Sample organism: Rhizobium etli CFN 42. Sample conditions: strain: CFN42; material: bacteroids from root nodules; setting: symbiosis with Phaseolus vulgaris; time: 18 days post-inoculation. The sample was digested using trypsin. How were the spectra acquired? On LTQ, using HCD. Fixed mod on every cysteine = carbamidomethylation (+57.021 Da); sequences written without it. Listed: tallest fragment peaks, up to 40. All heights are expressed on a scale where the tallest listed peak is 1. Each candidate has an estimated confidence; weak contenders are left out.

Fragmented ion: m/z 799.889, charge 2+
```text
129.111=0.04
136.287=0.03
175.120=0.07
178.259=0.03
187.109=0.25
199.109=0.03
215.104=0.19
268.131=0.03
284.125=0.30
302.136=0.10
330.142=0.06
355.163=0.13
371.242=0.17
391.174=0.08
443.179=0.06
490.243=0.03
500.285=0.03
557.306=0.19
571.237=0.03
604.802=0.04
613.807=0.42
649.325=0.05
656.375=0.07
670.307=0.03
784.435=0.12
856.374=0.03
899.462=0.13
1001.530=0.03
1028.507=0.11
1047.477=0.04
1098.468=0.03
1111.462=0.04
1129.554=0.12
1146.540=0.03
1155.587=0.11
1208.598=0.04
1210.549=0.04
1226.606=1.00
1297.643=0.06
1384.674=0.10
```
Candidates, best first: {"DVSAPTEDQVGEPVR": "99%"}
Modifications: none
Calculated mass: 1597.7584 Da
Explained intensity: 86%
Bonds covered: 12 of 14
Organism: Rhizobium etli
Interpreted peaks:
175.12 y1
187.11 a2
199.11 internal-PT
215.10 b2
284.13 b3-H2O
302.14 b3
355.16 b4-H2O
371.24 y3
443.18 internal-PTED
500.29 y4
557.31 y5
571.24 internal-PTEDQ
604.80 y11-H2O^2
613.81 y11^2
649.33 y12^2
656.38 y6
670.31 internal-PTEDQV
784.44 y7
899.46 y8
1028.51 y9
1129.55 y10
1208.60 y11-H2O
1226.61 y11
1297.64 y12
1384.67 y13